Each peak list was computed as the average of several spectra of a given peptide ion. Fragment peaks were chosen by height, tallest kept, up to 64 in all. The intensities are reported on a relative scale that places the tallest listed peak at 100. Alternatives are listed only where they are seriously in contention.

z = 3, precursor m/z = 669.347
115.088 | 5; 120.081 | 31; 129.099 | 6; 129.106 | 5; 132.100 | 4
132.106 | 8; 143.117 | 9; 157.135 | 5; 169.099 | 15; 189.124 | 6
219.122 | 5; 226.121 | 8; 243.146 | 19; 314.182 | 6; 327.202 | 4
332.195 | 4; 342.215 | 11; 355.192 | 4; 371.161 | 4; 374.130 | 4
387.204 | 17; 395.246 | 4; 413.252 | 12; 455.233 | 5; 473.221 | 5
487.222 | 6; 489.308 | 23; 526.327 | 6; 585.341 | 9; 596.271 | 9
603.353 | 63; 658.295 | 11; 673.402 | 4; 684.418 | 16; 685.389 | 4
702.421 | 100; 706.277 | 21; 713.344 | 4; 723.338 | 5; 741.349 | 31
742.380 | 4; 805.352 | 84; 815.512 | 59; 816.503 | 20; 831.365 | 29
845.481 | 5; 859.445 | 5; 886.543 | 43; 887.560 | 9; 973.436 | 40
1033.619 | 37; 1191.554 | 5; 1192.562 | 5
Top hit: VKDEEGM(ox)PAFALVNKATGL - secure
Modified residues: oxidation on M7 | Elemental formula: C88H144N22O29S | Theoretical neutral mass: 2005.0190 Da | Matched intensity: 82% | Residues whose order the peaks leave open: V1-G6, P8-A9, K15-T17
Labelled peaks: 120.08 -> imm F; 132.10 -> y1; 169.10 -> PA internal; 189.12 -> y2; 243.15 -> NK internal; 314.18 -> NKA internal; 327.20 -> LVN internal; 332.20 -> FAL internal; 342.22 -> VNK internal; 387.20 -> PAFA internal; 413.25 -> VNKA internal; 455.23 -> b4-17; 487.22 -> b9(2+); 489.31 -> y5; 585.34 -> y6-18; 596.27 -> b11(2+); 603.35 -> y6; 658.30 -> b6; 684.42 -> y7-18; 685.39 -> y7-17; 702.42 -> y7; 741.35 -> b7-64; 805.35 -> b7; 815.51 -> y8; 816.50 -> y8 iso1; 886.54 -> y9; 887.56 -> y9 iso1; 973.44 -> b9; 1033.62 -> y10; 1191.55 -> b11; 1192.56 -> b11 iso1

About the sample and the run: The analysed material came from Zea mays. Fragmentation technique: CID.